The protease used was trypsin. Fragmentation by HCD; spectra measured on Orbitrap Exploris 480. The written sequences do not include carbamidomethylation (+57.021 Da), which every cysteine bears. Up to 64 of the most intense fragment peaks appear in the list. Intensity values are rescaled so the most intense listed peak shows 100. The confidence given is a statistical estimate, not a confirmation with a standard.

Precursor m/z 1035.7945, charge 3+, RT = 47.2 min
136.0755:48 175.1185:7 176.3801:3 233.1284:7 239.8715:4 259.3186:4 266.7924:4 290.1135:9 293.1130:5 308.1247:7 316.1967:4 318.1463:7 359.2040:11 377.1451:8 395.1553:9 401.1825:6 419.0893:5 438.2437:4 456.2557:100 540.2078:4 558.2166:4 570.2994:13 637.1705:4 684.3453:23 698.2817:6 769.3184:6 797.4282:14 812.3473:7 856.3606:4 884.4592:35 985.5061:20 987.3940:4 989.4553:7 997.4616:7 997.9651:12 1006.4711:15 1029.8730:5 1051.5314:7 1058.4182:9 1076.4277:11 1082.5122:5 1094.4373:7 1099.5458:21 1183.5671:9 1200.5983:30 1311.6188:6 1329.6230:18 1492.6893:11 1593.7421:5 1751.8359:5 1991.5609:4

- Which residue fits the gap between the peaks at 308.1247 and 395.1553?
  Between the peaks lies a gap of 87.0306, matching serine (S), for which the residue mass is 87.0320.

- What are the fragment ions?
  175.1185: y(1)
359.2040: y(3)
456.2557: y(4)
570.2994: y(5)
684.3453: y(6)
797.4282: y(7)
884.4592: y(8)
985.5061: y(9)
1099.5458: y(10)
1200.5983: y(11)
1329.6230: y(12)
1492.6893: y(13)
1593.7421: y(14)
1751.8359: y(16)
1006.4711: y(18)^2
308.1247: b(3)
395.1553: b(4)
558.2166: b(5)
1094.4373: b(11)
438.2437: y(4)-H2O
1082.5122: y(10)-NH3
1183.5671: y(11)-NH3
1311.6188: y(12)-H2O
997.4616: y(18)-H2O^2
997.9651: y(18)-NH3^2
290.1135: b(3)-H2O
377.1451: b(4)-H2O
540.2078: b(5)-H2O
698.2817: b(7)-H2O
1076.4277: b(11)-H2O
293.1130: internal YE
318.1463: internal PYG
136.0755: imm. Y

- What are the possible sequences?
  GSYSYGTSYGAPYGTTYETNTSINNPPSR
How sure: 99%

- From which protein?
  Oleosin (LOC100301903, I1JUP4, Glycine max), residues 10 to 38.

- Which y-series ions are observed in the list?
  y1, y3, y4, y5, y6, y7, y8, y9, y10, y11, y12, y13, y14, y16 and y18.